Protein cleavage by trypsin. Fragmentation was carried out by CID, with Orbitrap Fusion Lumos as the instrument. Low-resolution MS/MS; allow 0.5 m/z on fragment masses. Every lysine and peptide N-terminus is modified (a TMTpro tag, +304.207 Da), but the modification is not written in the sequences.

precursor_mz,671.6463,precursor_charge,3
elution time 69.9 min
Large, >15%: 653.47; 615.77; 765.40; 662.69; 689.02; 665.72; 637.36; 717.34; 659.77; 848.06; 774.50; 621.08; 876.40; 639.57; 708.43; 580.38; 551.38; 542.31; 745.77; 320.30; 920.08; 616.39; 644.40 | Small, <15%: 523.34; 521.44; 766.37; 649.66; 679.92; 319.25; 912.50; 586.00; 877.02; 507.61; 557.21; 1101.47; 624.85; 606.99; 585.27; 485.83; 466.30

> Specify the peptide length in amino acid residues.
Peptide length = 20 residues.

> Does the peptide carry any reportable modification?
No, nothing to report.

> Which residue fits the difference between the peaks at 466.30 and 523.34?
The match is glycine (G): gap 57.04, residue mass 57.02.

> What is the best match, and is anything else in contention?
  FSSCGGGGGSFGAGGGFGSR, 99%

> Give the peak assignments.
- b(12)^2+, 653.47
- b(11)-H2O^2+, 615.77
- y(9), 765.40
- b(13)^2+, 689.02
- p-H2O^3+, 665.72
- y(7), 637.36
- b(14)^2+, 717.34
- b(17)^2+, 848.06
- b(16)^2+, 774.50
- b(18)^2+, 876.40
- y(8), 708.43
- y(6), 580.38
- b(10)^2+, 551.38
- b(10)-H2O^2+, 542.31
- b(15)^2+, 745.77
- b(19)^2+, 920.08
- b(12)-H2O^2+, 644.40
- y(5), 523.34
- b(2)-H2O, 521.44
- y(9) 13C, 766.37
- b(13)-H2O^2+, 679.92
- y(3), 319.25
- y(10), 912.50
- y(14)^2+, 586.00
- y(13)^2+, 557.21
- b(10), 1101.47
- b(11)^2+, 624.85
- y(4), 466.30

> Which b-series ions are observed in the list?
b10, b11, b12, b13, b14, b15, b16, b17, b18 and b19.

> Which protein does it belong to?
Keratin, type II cytoskeletal 1 (KRT1, P04264, Homo sapiens), residues 46 to 65.

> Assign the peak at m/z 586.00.
The ion y(14)^2+ accounts for m/z 586.00: the last 14 residues (GGGSFGAGGGFGSR), charge 2+.